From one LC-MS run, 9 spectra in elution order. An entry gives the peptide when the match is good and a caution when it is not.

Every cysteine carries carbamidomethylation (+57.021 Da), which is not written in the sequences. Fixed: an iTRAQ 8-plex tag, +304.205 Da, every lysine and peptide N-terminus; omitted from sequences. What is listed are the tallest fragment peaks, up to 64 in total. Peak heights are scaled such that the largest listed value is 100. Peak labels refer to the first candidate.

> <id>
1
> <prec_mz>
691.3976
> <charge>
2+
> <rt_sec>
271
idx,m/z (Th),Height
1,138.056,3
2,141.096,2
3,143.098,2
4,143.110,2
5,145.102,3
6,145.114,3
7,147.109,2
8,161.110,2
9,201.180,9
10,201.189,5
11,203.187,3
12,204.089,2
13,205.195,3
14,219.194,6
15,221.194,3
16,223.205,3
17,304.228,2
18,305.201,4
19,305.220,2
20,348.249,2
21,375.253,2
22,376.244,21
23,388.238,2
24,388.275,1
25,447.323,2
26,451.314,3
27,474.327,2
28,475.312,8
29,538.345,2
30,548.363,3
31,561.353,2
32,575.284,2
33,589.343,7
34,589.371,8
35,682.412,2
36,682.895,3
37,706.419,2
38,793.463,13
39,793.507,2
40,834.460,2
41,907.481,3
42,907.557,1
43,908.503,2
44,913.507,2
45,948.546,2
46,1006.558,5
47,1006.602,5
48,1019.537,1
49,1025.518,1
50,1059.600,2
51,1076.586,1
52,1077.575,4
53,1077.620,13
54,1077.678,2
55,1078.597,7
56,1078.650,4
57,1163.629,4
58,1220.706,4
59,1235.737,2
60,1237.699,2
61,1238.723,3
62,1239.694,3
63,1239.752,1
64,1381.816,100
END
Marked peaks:
- a1, 348.249
- b1, 376.244
- a2, 447.323
- y1, 451.314
- b2, 475.312
- y2, 538.345
- a3, 561.353
- parent-H2O++, 682.412
- parent-NH3++, 682.895
- y5, 793.463
- b7-H2O, 913.507
- y7, 1006.558
- parent, 1381.816
Sequence: AVNPSASK, probability 70%
Observed mass: 1380.781 Da

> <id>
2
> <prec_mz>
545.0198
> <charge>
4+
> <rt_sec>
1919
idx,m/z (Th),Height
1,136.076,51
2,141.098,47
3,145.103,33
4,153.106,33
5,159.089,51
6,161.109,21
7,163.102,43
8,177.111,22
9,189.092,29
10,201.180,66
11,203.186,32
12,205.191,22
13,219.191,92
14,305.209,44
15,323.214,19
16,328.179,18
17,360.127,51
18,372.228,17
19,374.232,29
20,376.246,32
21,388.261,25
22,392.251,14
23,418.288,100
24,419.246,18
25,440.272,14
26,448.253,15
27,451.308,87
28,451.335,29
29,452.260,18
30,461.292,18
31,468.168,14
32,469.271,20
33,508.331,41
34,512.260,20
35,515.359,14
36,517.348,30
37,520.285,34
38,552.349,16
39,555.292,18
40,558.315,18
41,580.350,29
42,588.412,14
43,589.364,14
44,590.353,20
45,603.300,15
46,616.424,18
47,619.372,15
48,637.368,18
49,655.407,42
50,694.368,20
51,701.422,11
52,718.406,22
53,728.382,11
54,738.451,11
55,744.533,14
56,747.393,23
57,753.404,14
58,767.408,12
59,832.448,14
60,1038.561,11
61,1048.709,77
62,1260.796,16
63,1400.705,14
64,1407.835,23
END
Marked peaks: -
Sequence: no confident match
Observed mass: 2176.050 Da

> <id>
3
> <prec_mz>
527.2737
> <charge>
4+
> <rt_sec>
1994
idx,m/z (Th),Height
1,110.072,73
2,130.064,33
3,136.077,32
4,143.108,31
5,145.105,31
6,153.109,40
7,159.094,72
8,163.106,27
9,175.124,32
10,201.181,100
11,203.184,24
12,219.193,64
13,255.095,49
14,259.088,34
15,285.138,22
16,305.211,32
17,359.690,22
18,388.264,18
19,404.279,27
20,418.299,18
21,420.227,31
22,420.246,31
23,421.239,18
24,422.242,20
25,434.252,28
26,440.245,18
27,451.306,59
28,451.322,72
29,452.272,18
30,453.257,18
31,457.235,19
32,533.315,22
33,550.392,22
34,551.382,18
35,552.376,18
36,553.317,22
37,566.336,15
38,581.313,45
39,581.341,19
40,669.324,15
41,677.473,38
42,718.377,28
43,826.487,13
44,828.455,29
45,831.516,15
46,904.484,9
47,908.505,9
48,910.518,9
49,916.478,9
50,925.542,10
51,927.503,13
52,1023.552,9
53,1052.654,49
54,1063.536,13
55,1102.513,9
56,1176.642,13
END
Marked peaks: -
Sequence: no confident match
Observed mass: 2105.066 Da

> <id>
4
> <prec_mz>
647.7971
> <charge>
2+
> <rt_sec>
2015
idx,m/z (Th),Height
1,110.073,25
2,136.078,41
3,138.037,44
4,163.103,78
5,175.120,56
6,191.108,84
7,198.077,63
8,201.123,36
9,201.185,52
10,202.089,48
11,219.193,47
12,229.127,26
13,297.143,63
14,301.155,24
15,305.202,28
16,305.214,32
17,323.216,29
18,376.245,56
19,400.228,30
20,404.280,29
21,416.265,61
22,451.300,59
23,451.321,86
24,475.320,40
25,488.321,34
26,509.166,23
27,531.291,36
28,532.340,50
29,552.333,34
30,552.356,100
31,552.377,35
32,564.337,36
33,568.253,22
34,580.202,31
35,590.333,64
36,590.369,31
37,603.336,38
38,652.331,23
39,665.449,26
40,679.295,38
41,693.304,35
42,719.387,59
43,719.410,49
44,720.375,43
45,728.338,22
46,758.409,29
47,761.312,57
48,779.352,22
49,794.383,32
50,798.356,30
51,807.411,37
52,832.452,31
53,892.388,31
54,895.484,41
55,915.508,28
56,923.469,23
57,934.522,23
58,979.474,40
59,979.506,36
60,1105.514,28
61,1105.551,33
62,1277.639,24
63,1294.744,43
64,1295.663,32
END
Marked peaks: -
Sequence: unknown
Observed mass: 1293.580 Da

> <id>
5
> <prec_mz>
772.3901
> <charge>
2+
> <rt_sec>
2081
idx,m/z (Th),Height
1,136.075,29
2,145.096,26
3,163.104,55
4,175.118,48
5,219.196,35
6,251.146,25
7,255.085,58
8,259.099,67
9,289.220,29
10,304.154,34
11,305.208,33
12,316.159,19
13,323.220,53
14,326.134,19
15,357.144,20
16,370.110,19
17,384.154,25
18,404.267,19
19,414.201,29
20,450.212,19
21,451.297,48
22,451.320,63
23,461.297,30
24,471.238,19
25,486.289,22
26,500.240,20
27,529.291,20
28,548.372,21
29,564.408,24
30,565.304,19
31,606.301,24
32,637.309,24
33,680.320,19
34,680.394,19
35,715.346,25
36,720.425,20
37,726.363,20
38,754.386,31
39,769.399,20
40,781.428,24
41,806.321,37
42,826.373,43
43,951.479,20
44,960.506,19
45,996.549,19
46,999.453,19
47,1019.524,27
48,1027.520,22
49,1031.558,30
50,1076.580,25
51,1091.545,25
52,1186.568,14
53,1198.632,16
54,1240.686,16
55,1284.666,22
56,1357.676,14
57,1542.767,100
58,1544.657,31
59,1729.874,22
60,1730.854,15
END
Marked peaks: -
Sequence: unidentified
Observed mass: 1542.766 Da

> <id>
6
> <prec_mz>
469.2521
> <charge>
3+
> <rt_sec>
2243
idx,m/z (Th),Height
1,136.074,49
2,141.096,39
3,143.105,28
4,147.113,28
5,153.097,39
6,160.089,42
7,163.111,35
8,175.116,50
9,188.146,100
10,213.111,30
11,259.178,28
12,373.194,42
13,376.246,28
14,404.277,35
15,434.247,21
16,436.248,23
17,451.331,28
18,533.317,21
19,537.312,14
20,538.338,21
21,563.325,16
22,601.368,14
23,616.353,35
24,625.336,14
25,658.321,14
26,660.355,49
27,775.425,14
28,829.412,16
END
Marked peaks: -
Sequence: no peptide assigned
Observed mass: 1404.734 Da

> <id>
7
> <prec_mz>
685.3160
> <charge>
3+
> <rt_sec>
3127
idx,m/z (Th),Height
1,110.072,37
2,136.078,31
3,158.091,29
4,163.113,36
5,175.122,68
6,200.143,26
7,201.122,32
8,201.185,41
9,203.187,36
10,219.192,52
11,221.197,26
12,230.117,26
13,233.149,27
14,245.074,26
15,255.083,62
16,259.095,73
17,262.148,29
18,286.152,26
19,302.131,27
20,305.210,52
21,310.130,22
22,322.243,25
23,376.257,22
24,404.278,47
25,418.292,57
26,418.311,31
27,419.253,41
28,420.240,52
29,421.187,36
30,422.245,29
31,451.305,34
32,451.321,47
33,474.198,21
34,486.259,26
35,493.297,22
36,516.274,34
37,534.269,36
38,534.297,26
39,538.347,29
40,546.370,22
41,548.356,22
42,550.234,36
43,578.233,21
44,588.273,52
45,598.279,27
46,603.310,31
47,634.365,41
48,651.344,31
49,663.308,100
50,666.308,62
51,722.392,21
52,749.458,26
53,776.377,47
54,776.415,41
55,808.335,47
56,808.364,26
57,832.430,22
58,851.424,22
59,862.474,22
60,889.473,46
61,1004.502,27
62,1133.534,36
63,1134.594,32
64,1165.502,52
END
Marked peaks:
- y1-NH3, 158.091
- y1, 175.122
- whole tag, 305.210
- b1, 420.240
- y3, 421.187
- b2-H2O, 516.274
- y4, 550.234
- y5, 663.308
- a3, 666.308
- b4, 808.364
- y7, 889.473
- y8, 1004.502
- y9, 1133.534
- b7, 1165.502
Sequence: DNCNIEDILLEMDR, probability 98%
Chemical formula: C77[13C]7H140N23[15N]O31S2
Mass error: -24.4 ppm
Bond coverage: 9 of 13
Observed mass: 2052.926 Da
Residues whose order the peaks leave open: N2-N4, M12-D13

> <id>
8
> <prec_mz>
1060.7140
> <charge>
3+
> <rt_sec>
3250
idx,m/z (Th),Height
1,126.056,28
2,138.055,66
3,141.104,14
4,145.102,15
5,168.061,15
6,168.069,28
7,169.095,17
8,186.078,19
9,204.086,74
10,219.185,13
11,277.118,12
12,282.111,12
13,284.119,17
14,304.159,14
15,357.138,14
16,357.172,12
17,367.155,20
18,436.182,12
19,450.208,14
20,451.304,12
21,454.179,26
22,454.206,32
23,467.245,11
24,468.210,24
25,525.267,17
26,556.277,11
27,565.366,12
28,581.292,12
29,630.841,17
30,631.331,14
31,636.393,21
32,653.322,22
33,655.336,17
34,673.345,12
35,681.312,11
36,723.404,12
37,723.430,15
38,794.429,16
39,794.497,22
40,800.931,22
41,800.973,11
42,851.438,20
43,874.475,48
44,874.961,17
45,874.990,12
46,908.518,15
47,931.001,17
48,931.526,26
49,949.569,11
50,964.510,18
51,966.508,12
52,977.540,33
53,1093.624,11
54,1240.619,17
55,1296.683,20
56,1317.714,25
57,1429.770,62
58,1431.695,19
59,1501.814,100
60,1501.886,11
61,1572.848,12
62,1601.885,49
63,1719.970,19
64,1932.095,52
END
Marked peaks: -
Sequence: unidentified
Observed mass: 3179.120 Da

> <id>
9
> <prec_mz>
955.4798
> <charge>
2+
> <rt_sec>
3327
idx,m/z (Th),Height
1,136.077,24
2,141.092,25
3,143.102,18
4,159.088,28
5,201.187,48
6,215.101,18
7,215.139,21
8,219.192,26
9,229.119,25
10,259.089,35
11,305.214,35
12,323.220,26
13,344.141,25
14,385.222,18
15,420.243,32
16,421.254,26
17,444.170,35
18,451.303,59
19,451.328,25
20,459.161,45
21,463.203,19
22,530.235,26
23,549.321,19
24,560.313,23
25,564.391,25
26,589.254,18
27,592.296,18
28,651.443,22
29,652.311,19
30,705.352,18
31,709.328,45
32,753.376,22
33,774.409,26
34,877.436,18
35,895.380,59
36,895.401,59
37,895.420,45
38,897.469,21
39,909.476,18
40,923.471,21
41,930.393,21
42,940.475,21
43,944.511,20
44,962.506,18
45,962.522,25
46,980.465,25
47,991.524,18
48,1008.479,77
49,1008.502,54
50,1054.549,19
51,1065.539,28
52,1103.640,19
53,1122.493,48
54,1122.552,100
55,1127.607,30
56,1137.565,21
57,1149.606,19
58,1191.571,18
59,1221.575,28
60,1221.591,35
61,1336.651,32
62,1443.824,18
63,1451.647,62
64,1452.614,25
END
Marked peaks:
- whole tag, 305.214
- b1, 420.243
- internal-NVDD, 444.170
- b4, 709.328
- b5, 895.401
- b6, 1008.502
- b7, 1122.552
- b8, 1221.591
- b9, 1336.651
- b10, 1451.647
Sequence: DSSDWLNVDDIDVI, probability 80%
Observed mass: 1908.945 Da

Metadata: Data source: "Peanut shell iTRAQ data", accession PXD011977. The sample comes from Arachis hypogaea. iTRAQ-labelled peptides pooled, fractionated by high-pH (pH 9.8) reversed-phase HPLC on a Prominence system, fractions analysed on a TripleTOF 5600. Conditions of this sample: run type: fraction series; material: shell; extract: high-pH reversed-phase peptide fraction; itraq channels: mixed treatment conditions. Enzyme used for proteolysis: trypsin. Analysis was carried out on TripleTOF 5600.